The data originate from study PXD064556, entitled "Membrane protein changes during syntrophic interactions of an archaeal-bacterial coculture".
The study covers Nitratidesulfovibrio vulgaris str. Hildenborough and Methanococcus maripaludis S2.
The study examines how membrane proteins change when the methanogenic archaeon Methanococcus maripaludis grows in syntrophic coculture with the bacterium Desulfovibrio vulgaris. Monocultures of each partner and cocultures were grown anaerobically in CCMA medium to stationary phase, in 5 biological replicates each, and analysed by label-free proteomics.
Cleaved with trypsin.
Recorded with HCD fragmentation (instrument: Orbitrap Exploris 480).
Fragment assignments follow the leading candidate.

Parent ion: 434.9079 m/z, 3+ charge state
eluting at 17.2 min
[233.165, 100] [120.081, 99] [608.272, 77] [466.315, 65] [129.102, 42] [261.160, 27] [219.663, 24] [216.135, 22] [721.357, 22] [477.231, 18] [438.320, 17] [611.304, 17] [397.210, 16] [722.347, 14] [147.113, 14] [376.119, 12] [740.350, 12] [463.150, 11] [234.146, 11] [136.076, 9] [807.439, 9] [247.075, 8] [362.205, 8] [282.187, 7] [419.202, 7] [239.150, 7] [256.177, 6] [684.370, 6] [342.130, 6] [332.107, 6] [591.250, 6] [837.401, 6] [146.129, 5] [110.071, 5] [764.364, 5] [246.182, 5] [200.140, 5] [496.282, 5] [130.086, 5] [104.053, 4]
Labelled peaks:
mz,ion
147.113,y1
234.146,y2
397.210,y3
496.282,y4
611.304,y5
740.350,y6
837.401,y7
419.202,y7²⁺
256.177,b2
466.315,b4
282.187,b5²⁺
807.439,b7
129.102,y1-H2O
130.086,y1-NH3
216.135,y2-H2O
239.150,b2-NH3
120.081,b2-NH3²⁺
438.320,a4
342.130,internal-PED
136.076,imm Y
Shortlist:
  VRPLPEDVYSK | 99%
Mods: none
Molecular formula: C59H95N15O18
Error: +3.0 ppm
Matched intensity: 51%
Bond coverage: 8 of 10
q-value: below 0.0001
Source protein: Conserved hypothetical archaeal protein (MMP1568, Q6LWY6)
Location: 24-34
Organism: Methanococcus maripaludis
Observed mass: 1301.702 Da